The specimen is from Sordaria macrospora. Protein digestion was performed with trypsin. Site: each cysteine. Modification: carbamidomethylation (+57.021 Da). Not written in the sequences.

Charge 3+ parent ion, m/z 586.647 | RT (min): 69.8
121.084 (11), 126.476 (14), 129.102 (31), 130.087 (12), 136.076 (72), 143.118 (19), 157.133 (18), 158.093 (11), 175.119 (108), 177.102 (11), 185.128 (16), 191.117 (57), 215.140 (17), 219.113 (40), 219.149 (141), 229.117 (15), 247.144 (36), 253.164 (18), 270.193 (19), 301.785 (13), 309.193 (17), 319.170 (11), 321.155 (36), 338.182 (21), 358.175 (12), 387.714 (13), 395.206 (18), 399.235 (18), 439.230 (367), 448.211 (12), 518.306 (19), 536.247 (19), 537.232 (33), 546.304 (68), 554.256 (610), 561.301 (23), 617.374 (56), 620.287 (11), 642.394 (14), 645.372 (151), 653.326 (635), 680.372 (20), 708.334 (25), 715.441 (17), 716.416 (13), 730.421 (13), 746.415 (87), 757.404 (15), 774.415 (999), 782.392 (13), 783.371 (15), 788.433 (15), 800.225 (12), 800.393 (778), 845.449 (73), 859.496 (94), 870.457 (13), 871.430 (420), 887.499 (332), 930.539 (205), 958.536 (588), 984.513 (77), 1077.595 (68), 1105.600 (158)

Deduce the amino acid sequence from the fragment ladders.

The precursor ion at m/z 586.647 carries charge 3+, so its neutral mass is 1756.919 Da.

y series, read from the C-terminus, beginning at water plus a proton (19.018):
y1 175.119: +156.101 = R
y2 338.182: +163.063 = Y
y3 439.230: +101.048 = T
y4 554.256: +115.026 = D
y5 653.326: +99.070 = V
y6 800.393: +147.067 = F
y7 871.430: +71.037 = A
y8 984.513: +113.083 = L/I
From the end of the y ladder to the whole peptide (MH+): 773.41 = a gap of unknown composition

Start at 1.007 (a proton) and follow the b series from the N-terminus:
b2 270.193: +269.186 = possibly L/I + R (order not shown)
b3 399.235: +129.042 = E
b4 546.304: +147.069 = F
b5 645.372: +99.068 = V
b6 774.415: +129.043 = E
b7 887.499: +113.084 = L/I
b8 958.536: +71.037 = A
b9 1105.600: +147.064 = F

These singly charged ions give only part of the sequence: [269.186]EFVELAFVDTYR. I and L are not distinguished.

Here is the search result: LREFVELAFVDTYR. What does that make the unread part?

LR weighs 269.185, for the gap of 269.186.
Whole peptide: calculated 1756.915 Da, measured 1756.919.

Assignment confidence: 99%
Peak annotations:
| m/z | ion |
|---|---|
| 136.076 | imm. Y |
| 157.133 | int(LA-CO) |
| 158.093 | y1-NH3 |
| 175.119 | y1 |
| 185.128 | int(LA) |
| 191.117 | b3-H2O++ |
| 219.113 | int(AF) |
| 219.149 | int(FV-CO) |
| 229.117 | int(VE) |
| 247.144 | int(FV) |
| 253.164 | b2-NH3 |
| 270.193 | b2 |
| 321.155 | y2-NH3 |
| 338.182 | y2 |
| 387.714 | b6++ |
| 399.235 | b3 |
| 439.230 | y3 |
| 518.306 | a4 |
| 536.247 | y4-H2O |
| 537.232 | y4-NH3 |
| 546.304 | b4 |
| 554.256 | y4 |
| 617.374 | a5 |
| 645.372 | b5 |
| 653.326 | y5 |
| 746.415 | a6 |
| 774.415 | b6 |
| 783.371 | y6-NH3 |
| 800.393 | y6 |
| 871.430 | y7 |
| 887.499 | b7 |
| 930.539 | a8 |
| 958.536 | b8 |
| 984.513 | y8 |
| 1105.600 | b9 |